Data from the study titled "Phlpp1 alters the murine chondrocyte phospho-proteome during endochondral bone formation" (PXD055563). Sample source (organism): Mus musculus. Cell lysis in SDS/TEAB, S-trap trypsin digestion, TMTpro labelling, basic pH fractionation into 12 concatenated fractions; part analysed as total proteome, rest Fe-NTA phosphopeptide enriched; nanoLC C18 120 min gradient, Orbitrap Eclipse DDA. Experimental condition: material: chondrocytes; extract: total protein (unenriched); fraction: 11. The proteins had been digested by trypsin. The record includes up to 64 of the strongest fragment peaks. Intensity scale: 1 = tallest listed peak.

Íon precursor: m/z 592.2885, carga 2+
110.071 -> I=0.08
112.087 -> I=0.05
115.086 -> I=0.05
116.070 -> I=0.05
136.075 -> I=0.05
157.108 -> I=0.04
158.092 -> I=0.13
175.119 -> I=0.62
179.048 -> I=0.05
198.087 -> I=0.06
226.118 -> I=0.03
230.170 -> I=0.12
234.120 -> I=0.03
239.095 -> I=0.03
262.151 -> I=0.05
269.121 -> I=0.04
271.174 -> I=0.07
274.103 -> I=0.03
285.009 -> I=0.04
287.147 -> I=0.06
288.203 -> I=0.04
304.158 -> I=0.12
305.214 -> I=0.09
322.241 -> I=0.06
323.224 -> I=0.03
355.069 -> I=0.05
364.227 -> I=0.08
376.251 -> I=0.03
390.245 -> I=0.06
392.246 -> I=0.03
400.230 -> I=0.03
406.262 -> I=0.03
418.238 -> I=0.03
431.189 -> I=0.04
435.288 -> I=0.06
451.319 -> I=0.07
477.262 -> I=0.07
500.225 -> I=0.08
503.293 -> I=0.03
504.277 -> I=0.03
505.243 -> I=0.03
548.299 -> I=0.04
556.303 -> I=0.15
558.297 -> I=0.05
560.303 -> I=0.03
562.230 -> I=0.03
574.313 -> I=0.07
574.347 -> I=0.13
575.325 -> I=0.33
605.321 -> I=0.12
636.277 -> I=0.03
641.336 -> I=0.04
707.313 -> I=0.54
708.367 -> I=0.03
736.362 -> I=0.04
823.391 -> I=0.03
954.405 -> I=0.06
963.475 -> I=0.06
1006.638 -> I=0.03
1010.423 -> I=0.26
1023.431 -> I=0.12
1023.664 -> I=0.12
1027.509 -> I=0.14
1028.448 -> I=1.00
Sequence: [+304.2071]-GDAGMSGER (0.99)
Chemical formula: C40[13C]7H79N13[15N]2O18S; Monoisotopic mass: 1182.5624 Da; Explained intensity: 33%; Backbone bonds with an ion: 7 of 8; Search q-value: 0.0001; Source protein: Collagen alpha-2(IV) chain (Col4a2, P08122); Species: Mus musculus; Neutral mass: 1182.562 Da
Peaks accounted for:
110.071 -> I=0.08 [none]
112.087 -> I=0.05 [Imm-R-NH3]
115.086 -> I=0.05 [none]
116.070 -> I=0.05 [none]
136.075 -> I=0.05 [none]
157.108 -> I=0.04 [y1-H2O]
158.092 -> I=0.13 [y1-NH3]
175.119 -> I=0.62 [y1]
179.048 -> I=0.05 [none]
198.087 -> I=0.06 [none]
226.118 -> I=0.03 [none]
230.170 -> I=0.12 [none]
234.120 -> I=0.03 [none]
239.095 -> I=0.03 [none]
262.151 -> I=0.05 [none]
269.121 -> I=0.04 [none]
271.174 -> I=0.07 [none]
274.103 -> I=0.03 [int. SGE]
285.009 -> I=0.04 [none]
287.147 -> I=0.06 [none]
288.203 -> I=0.04 [none]
304.158 -> I=0.12 [y2]
305.214 -> I=0.09 [whole tag]
322.241 -> I=0.06 [none]
323.224 -> I=0.03 [none]
355.069 -> I=0.05 [none]
364.227 -> I=0.08 [none]
376.251 -> I=0.03 [none]
390.245 -> I=0.06 [none]
392.246 -> I=0.03 [none]
400.230 -> I=0.03 [none]
406.262 -> I=0.03 [none]
418.238 -> I=0.03 [none]
431.189 -> I=0.04 [y4-NH3]
435.288 -> I=0.06 [none]
451.319 -> I=0.07 [none]
477.262 -> I=0.07 [b2]
500.225 -> I=0.08 [none]
503.293 -> I=0.03 [none]
504.277 -> I=0.03 [none]
505.243 -> I=0.03 [none]
548.299 -> I=0.04 [b3]
556.303 -> I=0.15 [none]
558.297 -> I=0.05 [none]
560.303 -> I=0.03 [none]
562.230 -> I=0.03 [y5-NH3]
574.313 -> I=0.07 [none]
574.347 -> I=0.13 [none]
575.325 -> I=0.33 [none]
605.321 -> I=0.12 [b4]
636.277 -> I=0.03 [y6]
641.336 -> I=0.04 [none]
707.313 -> I=0.54 [y7]
708.367 -> I=0.03 [a5]
736.362 -> I=0.04 [b5]
823.391 -> I=0.03 [b6]
954.405 -> I=0.06 [none]
963.475 -> I=0.06 [none]
1006.638 -> I=0.03 [none]
1010.423 -> I=0.26 [none]
1023.431 -> I=0.12 [none]
1023.664 -> I=0.12 [none]
1027.509 -> I=0.14 [none]
1028.448 -> I=1.00 [none]